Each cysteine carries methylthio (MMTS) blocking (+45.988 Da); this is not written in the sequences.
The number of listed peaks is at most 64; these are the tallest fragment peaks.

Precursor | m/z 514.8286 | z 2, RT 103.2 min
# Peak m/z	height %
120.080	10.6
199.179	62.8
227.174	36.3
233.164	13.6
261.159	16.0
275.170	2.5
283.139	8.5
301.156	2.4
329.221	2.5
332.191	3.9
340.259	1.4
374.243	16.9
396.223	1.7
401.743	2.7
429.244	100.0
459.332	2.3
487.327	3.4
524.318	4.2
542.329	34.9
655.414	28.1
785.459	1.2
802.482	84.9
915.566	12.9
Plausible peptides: {"LLFLLPGQK": "90%", "IIFLLPGQK": "10%"}
Mass alone cannot separate the I and L versions.
Mods: none
Mass error: -0.3 ppm
Bond coverage: 7 of 8
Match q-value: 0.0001
Precursor neutral mass: 1027.643 Da
Specificity: one end was not made by the enzyme
Peaks accounted for (first sequence):
- y2, 275.170
- y3, 332.191
- y4, 429.244
- y5, 542.329
- y6, 655.414
- y7, 802.482
- y7^2, 401.743
- y8, 915.566
- b2, 227.174
- b3, 374.243
- b4, 487.327
- y7-NH3, 785.459
- a2, 199.179
- a4, 459.332
- int. LF-CO, 233.164
- int. LF, 261.159
- int. PGQ, 283.139
- int. LPGQ, 396.223
- imm. F, 120.080

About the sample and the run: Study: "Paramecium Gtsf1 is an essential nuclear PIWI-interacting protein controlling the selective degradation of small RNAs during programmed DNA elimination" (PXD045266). Biological source: Paramecium triaurelia. Proteins were proteolysed with trypsin. Which instrument? LTQ Orbitrap Elite.